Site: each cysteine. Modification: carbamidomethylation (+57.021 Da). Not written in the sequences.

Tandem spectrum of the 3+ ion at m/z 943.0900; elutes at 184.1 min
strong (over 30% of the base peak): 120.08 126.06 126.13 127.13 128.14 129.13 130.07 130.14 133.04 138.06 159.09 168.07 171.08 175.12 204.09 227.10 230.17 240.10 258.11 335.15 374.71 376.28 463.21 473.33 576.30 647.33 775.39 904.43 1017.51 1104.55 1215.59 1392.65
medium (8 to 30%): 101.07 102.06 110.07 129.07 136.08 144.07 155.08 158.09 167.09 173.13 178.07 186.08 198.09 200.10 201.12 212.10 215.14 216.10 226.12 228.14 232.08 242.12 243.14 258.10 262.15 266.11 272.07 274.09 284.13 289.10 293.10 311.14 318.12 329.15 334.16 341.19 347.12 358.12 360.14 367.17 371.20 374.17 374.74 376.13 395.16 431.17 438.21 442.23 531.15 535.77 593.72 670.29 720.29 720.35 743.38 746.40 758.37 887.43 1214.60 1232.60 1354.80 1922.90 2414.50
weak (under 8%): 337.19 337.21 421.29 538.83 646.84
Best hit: TSSLACAQGPEFWCQSLEQALQCR (confidence 90%)
Modifications: only the fixed ones
Precursor error: -1.5 ppm
Source protein: Pulmonary surfactant-associated protein B (SFTPB, P07988)
Position in protein: 27-50
Protein's organism: Homo sapiens
Residues the ladder does not order: T1-W13, A20-L21
Ion assignments: y7 904.43 | immonium W 159.09 | y6 775.39 | y5 647.33 | y9 1104.55 | y3 463.21 | y8 1017.51 | y2 335.15 | immonium F 120.08 | b3-H2O 258.11 | immonium C(cam) 133.04 | y1 175.12 | y11 1392.65 | b2-H2O 171.08 | internal GPE 284.13 | y10 1232.60 | immonium Q 101.07 | y1-NH3 158.09 | internal PEF 374.17 | b5-H2O 442.23 | b4-H2O 371.20 | internal GPE-H2O 266.11 | internal CAQ 360.14 | y10-H2O 1214.60 | y2-NH3 318.12 | internal ACAQ 431.17 | internal PEFWC 720.29 | immonium E 102.06

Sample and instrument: Sample species: Homo sapiens. Recorded for this sample: material: induced sputum supernatant. The technique used to fragment the peptides was HCD.